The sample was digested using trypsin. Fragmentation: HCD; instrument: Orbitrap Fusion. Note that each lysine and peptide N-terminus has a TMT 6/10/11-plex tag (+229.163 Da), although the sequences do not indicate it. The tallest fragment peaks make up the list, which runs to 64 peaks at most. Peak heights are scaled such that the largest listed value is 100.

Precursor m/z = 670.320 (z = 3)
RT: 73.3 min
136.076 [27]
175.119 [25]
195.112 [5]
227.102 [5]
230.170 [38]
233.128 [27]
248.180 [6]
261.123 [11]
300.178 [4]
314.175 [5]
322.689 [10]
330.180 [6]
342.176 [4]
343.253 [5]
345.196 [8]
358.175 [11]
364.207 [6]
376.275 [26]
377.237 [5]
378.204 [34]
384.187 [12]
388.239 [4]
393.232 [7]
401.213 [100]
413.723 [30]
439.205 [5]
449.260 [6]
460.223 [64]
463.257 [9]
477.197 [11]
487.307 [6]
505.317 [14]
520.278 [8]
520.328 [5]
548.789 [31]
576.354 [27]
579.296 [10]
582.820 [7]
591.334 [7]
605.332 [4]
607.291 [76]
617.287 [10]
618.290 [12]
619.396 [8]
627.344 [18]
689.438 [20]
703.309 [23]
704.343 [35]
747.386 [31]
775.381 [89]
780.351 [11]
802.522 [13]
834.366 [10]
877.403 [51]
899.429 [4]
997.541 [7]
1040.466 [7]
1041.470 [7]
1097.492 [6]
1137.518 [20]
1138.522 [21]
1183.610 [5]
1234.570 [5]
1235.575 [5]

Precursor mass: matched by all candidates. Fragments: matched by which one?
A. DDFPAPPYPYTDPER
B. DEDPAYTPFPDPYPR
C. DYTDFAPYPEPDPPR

A, namely DDFPAPPYPYTDPER.

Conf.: secure
What each peak is: 175.119 (y1+) | 401.213 (y3+) | 617.287 (y5+) | 780.351 (y6+) | 877.403 (y7+) | 439.205 (y7++) | 1040.466 (y8+) | 1137.518 (y9+) | 1234.570 (y10+) | 345.196 (b1+) | 460.223 (b2+) | 607.291 (b3+) | 704.343 (b4+) | 775.381 (b5+) | 384.187 (y3-NH3+) | 579.296 (a3+) | 747.386 (a5+) | 195.112 (internal PP) | 227.102 (internal PE) | 233.128 (internal PY-CO) | 261.123 (internal PY) | 358.175 (internal PPY) | 477.197 (internal PYTD) | 618.290 (internal PPYPY) | 136.076 (imm Y) | 230.170 (tag ion) | 1041.470 (y8+ 13C) | 1138.522 (y9+ 13C) | 1235.575 (y10+ 13C)
Likely also present: YPHQAVNGLLLAEK (3+), giving 376.275 (y1+) | 505.317 (y2+) | 576.354 (y3+) | 627.344 (b3+) | 689.438 (y4+) | 802.522 (y5+)